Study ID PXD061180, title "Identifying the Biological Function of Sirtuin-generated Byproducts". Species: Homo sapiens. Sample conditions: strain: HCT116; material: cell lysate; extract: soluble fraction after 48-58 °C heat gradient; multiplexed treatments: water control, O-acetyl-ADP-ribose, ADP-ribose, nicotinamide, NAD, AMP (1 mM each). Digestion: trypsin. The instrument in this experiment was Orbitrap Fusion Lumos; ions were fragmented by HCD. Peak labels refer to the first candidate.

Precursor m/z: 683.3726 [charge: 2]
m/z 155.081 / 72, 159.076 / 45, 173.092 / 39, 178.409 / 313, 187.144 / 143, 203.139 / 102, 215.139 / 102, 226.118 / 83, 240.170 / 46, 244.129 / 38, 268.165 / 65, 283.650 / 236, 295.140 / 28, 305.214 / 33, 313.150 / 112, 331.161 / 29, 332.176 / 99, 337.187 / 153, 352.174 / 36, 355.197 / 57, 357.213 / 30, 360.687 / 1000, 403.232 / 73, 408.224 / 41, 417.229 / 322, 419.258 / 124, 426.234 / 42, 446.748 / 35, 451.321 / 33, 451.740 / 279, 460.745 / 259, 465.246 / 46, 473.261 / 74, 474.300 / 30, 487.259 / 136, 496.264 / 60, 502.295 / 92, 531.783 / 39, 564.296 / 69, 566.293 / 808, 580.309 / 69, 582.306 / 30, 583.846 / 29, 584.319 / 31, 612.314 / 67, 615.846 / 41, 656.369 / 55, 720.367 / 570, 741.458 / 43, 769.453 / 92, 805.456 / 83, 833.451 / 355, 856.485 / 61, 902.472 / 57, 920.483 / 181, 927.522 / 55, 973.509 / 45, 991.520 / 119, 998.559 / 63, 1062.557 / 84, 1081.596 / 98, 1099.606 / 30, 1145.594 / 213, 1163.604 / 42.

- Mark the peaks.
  [(203.14, "y2"), (419.26, "b1"), (566.29, "b2"), (720.37, "b4"), (833.45, "b5"), (920.48, "b6"), (991.52, "b7"), (1062.56, "b8"), (1163.60, "b9"), (357.21, "y4-H2O"), (502.30, "b2-CH4SO"), (656.37, "b4-CH4SO"), (769.45, "b5-CH4SO"), (856.49, "b6-CH4SO"), (902.47, "b6-H2O"), (927.52, "b7-CH4SO"), (973.51, "b7-H2O"), (998.56, "b8-CH4SO"), (1099.61, "b9-CH4SO"), (1145.59, "b9-H2O"), (805.46, "a5"), (226.12, "int AAT-H2O"), (244.13, "int AAT"), (268.17, "int PGL"), (331.16, "int SAAT"), (355.20, "int PGLS"), (426.23, "int PGLSA"), (305.21, "cleaved tag")]

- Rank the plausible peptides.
  (+304.21)-NM(+15.99)PGLSAATLA
Conf.: 0.99